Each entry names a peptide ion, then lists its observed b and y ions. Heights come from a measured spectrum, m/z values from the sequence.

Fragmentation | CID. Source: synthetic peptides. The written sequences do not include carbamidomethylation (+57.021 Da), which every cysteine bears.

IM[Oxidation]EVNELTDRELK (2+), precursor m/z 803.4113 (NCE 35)
260.197 17 y2
261.127 7 b2
381.211 1 y6²⁺
389.239 3 y3
390.169 15 b3
489.238 11 b4
502.275 3 y8²⁺
545.341 100 y4
559.296 4 y9²⁺
603.281 4 b5
608.830 24 y10²⁺
609.295 24 b10²⁺
660.367 21 y5
673.352 40 y11²⁺
673.816 40 b11²⁺
730.359 9 b12²⁺
732.323 13 b6
746.869 28 y12²⁺
761.415 33 y6
845.407 8 b7
874.499 35 y7
946.455 4 b8
1003.542 18 y8
1061.482 32 b9
1117.585 50 y9
1216.653 18 y10
1217.583 18 b10
1345.696 25 y11
1346.626 57 b11
1459.710 23 b12

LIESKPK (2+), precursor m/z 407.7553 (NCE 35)
147.113 1 y1
227.175 27 b2
230.150 3 y4²⁺
244.166 2 y2
286.176 1 b5²⁺
351.213 5 y6²⁺
356.218 4 b3
372.261 3 y3
443.250 1 b4
459.293 13 y4
571.345 5 b5
588.335 100 y5
668.398 1 b6
701.419 4 y6

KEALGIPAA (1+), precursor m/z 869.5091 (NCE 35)
258.145 4 y3
329.182 1 b3
371.229 3 y4
428.250 3 y5
442.266 5 b4
499.287 4 b5
541.334 5 y6
612.372 100 y7
709.424 3 b7
741.414 1 y8
780.461 7 b8

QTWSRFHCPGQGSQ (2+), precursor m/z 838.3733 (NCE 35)
291.130 1 y3
416.193 1 b3
419.188 2 y4
472.230 2 b7²⁺
476.210 4 y5
503.225 1 b4
509.214 1 y9²⁺
552.246 3 b8²⁺
573.263 100 y6
587.265 3 y10²⁺
629.283 7 b10²⁺
630.781 3 y11²⁺
659.326 7 b5
693.312 23 b11²⁺
721.823 3 b12²⁺
723.820 14 y12²⁺
733.293 62 y7
765.339 28 b13²⁺
774.344 39 y13²⁺
806.394 25 b6
870.352 9 y8
943.453 44 b7
1017.421 5 y9
1103.484 66 b8
1173.522 2 y10
1200.537 2 b9
1257.558 2 b10
1260.554 5 y11
1385.617 2 b11
1442.638 1 b12
1446.633 1 y12

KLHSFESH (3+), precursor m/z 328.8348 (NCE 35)
122.058 1 y2²⁺
156.077 44 y1
233.642 8 b4²⁺
242.186 12 b2
243.109 31 y2
260.114 12 y4²⁺
303.630 68 y5²⁺
307.176 18 b5²⁺
372.151 100 y3
372.159 100 y6²⁺
379.245 27 b3
415.214 29 b7²⁺
428.701 78 y7²⁺
466.277 2 b4
519.220 27 y4
606.252 15 y5
613.346 1 b5
743.311 1 y6

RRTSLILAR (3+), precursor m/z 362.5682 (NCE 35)
157.108 16 b2²⁺
175.119 88 y1
180.124 4 y3²⁺
207.632 8 b3²⁺
236.666 9 y4²⁺
246.156 37 y2
251.148 17 b4²⁺
307.690 20 b5²⁺
313.210 4 b2
336.724 5 y6²⁺
359.240 2 y3
387.248 2 y7²⁺
414.257 2 b3
420.774 75 b7²⁺
456.293 100 b8²⁺
465.298 57 y8²⁺
472.324 66 y4
501.289 3 b4
585.408 12 y5
614.373 3 b5
672.440 10 y6
727.457 4 b6
773.488 7 y7
840.541 1 b7

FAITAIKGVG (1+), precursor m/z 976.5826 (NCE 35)
332.197 1 b3
360.224 5 y4
433.245 1 b4
473.308 3 y5
504.282 17 b5
544.345 2 y6
617.366 20 b6
645.393 2 y7
745.461 5 b7
758.477 1 y8
802.482 23 b8
829.514 1 y9
901.551 100 b9

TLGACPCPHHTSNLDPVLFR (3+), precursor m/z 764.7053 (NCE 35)
215.139 1 b2
272.160 3 b3
316.200 1 y5²⁺
322.187 1 y2
343.198 4 b4
430.255 1 y7²⁺
435.271 1 y3
487.277 2 y8²⁺
503.228 5 b5
530.793 1 y9²⁺
534.340 1 y4
566.245 1 b10²⁺
581.317 2 y10²⁺
600.281 4 b6
616.769 4 b11²⁺
631.393 30 y5
649.846 4 y11²⁺
660.285 5 b12²⁺
717.306 3 b13²⁺
718.376 4 y12²⁺
746.420 23 y6
773.848 1 b14²⁺
831.362 23 b15²⁺
857.364 1 b8
859.504 4 y7
895.444 100 y15²⁺
929.422 3 b17²⁺
973.547 4 y8
975.459 38 y16²⁺
994.423 2 b9
1010.978 11 y17²⁺
1039.488 96 y18²⁺
1059.498 2 b19²⁺
1060.579 5 y9
1096.030 2 y19²⁺
1131.482 2 b10
1161.626 3 y10
1232.530 1 b11
1298.685 1 y11
1319.562 2 b12
1435.744 1 y12
1532.797 1 y13
1789.880 1 y15

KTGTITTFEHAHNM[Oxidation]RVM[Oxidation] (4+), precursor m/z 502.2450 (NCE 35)
166.053 18 y1
211.115 1 y3²⁺
230.150 1 b2
251.155 1 b5²⁺
265.122 1 y2
287.171 1 b3
301.679 7 b6²⁺
341.654 4 y5²⁺
343.157 15 y8³⁺
352.203 2 b7²⁺
372.861 5 b10³⁺
386.171 3 y9³⁺
388.219 8 b4
410.184 7 y6²⁺
421.223 5 y3
435.194 33 y10³⁺
442.226 8 b12³⁺
445.702 10 y7²⁺
468.876 20 y11³⁺
490.258 43 b9²⁺
514.232 21 y8²⁺
529.252 3 b14³⁺
540.254 10 y13³⁺
558.788 4 b10²⁺
568.258 25 y4
573.936 4 y14³⁺
578.753 39 y9²⁺
581.286 6 b15³⁺
592.943 10 y15³⁺
594.306 7 b11²⁺
602.351 12 b6
614.309 22 b16³⁺
626.626 63 y16³⁺
652.287 100 y10²⁺
662.836 9 b12²⁺
682.301 3 y5
702.811 46 y11²⁺
703.398 62 b7
719.857 3 b13²⁺
753.335 43 y12²⁺
809.877 5 y13²⁺
819.360 3 y6
850.467 2 b8
860.401 3 y14²⁺
890.397 1 y7
939.435 1 y16²⁺
979.509 1 b9
1027.456 1 y8
1156.499 1 y9

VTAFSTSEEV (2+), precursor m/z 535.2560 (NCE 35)
201.123 26 b2
247.129 21 y2
272.160 13 b3
376.171 16 y3
419.229 71 b4
463.203 37 y4
506.261 54 b5
564.251 47 y5
607.309 4 b6
651.283 100 y6
694.341 17 b7
798.352 35 y7
823.383 49 b8
869.389 45 y8
952.426 88 b9
970.436 20 y9

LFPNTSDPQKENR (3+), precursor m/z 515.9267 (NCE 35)
175.119 1 y1
209.606 1 y3²⁺
261.160 16 b2
273.653 1 y4²⁺
289.162 1 y2
358.213 1 b3
386.209 10 y6²⁺
418.204 1 y3
443.723 1 y7²⁺
472.255 1 b4
487.239 1 y8²⁺
537.762 1 y9²⁺
546.299 1 y4
573.303 1 b5
594.784 1 y10²⁺
629.309 1 b11²⁺
643.310 100 y11²⁺
660.335 1 b6
674.358 1 y5
716.844 1 y12²⁺
771.411 1 y6
775.362 1 b7
886.438 1 y7
1000.473 1 b9